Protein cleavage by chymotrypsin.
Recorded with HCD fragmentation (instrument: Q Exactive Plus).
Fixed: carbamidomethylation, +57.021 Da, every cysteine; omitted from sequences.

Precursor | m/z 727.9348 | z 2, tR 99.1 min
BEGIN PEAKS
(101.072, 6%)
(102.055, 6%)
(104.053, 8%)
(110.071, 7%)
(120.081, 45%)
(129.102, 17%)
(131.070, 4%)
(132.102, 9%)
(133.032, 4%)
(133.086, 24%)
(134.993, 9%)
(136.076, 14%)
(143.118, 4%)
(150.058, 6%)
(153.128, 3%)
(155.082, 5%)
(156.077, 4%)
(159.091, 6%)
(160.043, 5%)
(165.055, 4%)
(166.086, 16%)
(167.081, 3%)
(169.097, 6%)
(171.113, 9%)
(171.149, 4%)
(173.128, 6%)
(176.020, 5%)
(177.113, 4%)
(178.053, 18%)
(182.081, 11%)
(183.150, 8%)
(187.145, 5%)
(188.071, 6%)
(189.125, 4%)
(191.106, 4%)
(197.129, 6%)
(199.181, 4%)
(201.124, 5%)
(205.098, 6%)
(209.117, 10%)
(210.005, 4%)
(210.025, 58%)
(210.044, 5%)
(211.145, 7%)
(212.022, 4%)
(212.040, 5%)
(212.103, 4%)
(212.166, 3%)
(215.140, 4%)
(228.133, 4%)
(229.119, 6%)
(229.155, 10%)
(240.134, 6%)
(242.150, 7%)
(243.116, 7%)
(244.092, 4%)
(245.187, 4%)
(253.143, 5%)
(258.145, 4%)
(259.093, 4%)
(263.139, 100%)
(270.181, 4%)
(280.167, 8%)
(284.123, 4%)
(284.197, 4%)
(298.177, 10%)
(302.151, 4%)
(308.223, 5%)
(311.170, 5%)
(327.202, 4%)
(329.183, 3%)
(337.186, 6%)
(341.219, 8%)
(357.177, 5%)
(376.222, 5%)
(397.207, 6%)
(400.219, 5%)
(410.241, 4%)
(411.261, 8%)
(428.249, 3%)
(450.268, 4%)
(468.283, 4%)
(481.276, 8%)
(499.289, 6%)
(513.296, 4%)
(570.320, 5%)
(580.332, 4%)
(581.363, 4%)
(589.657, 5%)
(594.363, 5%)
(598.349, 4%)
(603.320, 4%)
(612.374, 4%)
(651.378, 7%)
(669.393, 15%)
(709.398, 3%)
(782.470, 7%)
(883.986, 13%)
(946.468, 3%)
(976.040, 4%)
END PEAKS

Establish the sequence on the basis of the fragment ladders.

The precursor ion at m/z 727.9348 carries charge 2+, so its neutral mass is 1453.855 Da.

y series from the C-terminal end, starting value H2O + H+ (19.018):
y1 166.086: +147.068 = F
y2 263.139: +97.053 = P
y3 376.222: +113.083 = L/I
End of the y ladder to MH+: 1078.64 = an open gap

b series from the N-terminal end, starting value H+ (1.007):
b2 171.113: +170.106 = a gap that could be A + V, or G + L/I
b3 270.181: +99.068 = V
b4 341.219: +71.038 = A
b5 428.249: +87.030 = S
b6 499.289: +71.040 = A
b7 612.374: +113.085 = L/I
b8 669.393: +57.019 = G
b9 782.470: +113.077 = L/I

Given the precursor mass, the b ion at 782.470 and the y ion at 376.222 break bonds that are 297.18 apart: an open gap

Sequence with mass gaps: <gap 170.106>VASALGL<gap 297.18>LPF. Read L as L or I.

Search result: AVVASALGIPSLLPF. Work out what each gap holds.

AV weighs 170.106, for the gap of 170.106.
PSL weighs 297.169, for the gap of 297.18.
The peptide's calculated mass is 1453.854 Da.

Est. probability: 99%
Fragment annotation: 120.081 -> Imm-F, 143.118 -> a2, 166.086 -> y1, 171.113 -> b2, 240.134 -> internal VAS-18, 242.150 -> internal ALG, 258.145 -> internal VAS, 263.139 -> y2, 270.181 -> b3, 280.167 -> internal IPS-18, 284.197 -> internal LGI, 298.177 -> internal IPS, 329.183 -> internal VASA, 341.219 -> b4, 376.222 -> y3, 410.241 -> b5-18, 411.261 -> internal IPSL, 428.249 -> b5, 481.276 -> b6-18, 499.289 -> b6, 594.363 -> b7-18, 612.374 -> b7, 651.378 -> b8-18, 669.393 -> b8, 782.470 -> b9